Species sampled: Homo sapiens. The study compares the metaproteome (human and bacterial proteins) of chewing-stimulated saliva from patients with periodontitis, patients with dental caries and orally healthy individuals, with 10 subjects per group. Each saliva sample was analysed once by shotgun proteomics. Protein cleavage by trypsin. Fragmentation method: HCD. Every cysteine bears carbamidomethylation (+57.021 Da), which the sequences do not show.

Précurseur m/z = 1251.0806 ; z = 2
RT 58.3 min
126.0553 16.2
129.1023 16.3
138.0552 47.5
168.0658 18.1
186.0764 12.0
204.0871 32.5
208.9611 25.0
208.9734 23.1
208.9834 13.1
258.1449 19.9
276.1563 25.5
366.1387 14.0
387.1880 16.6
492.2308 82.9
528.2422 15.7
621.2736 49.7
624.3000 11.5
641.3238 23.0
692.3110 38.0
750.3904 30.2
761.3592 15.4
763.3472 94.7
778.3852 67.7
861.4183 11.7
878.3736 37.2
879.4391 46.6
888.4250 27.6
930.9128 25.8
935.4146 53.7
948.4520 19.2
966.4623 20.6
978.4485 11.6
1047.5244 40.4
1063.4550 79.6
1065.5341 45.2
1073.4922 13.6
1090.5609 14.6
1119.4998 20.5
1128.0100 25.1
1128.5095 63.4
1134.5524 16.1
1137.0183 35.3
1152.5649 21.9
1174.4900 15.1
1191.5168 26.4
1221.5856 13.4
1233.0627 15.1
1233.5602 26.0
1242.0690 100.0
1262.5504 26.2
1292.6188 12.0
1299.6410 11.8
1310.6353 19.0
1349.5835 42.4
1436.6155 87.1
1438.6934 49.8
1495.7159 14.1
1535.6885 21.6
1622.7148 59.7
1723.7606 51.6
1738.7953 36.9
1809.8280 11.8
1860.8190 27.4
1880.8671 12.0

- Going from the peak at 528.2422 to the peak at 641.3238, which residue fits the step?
  Subtraction gives 113.0816, which matches the residue mass of leucine or isoleucine (L/I) (113.0841).

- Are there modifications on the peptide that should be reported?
  Yes, record deamidation on Q20.

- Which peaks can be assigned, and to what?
  y1-H2O (129.10), y2-H2O (258.14), y2 (276.16), y3-H2O (387.19), y4 (492.23), b5 (528.24), y5 (621.27), b6-NH3 (624.30), b6 (641.32), y6 (692.31), a7 (750.39), b7-NH3 (761.36), y7 (763.35), b7 (778.39), b8-H2O (861.42), y8 (878.37), b8 (879.44), y18++ (930.91), b9-H2O (948.45), b9 (966.46), y19-H2O++ (978.45), b10-H2O (1047.52), y10 (1063.46), b10 (1065.53), y22-H2O++ (1128.01), y22-NH3++ (1128.51), b11-H2O (1134.55), y22++ (1137.02), b11 (1152.56), y11-NH3 (1174.49), y11 (1191.52), b12-H2O (1221.59), precursor-H2O++ (1242.07), y12 (1262.55), b13-H2O (1292.62), b13 (1310.64), y13 (1349.58), y14 (1436.62), b14 (1438.69), b15 (1495.72), y15 (1535.69), y16 (1622.71), y17 (1723.76), b17 (1738.80), b18 (1809.83), y18 (1860.82), b19 (1880.87)

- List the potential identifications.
  LDQGNLHTSVSSAQGQDAAQ[+0.9840]SEEK
Reliability: almost certain

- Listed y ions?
  y2, y4, y5, y6, y7, y8, y10, y11, y12, y13, y14, y15, y16, y17, y18 and y22.

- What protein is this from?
  Cornulin (CRNN, Q9UBG3), residues 455 to 478.

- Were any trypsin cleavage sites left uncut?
  The peptide contains none.

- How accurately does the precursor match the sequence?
  The mass error is +6.1 ppm, as the calculated m/z is 1251.0730.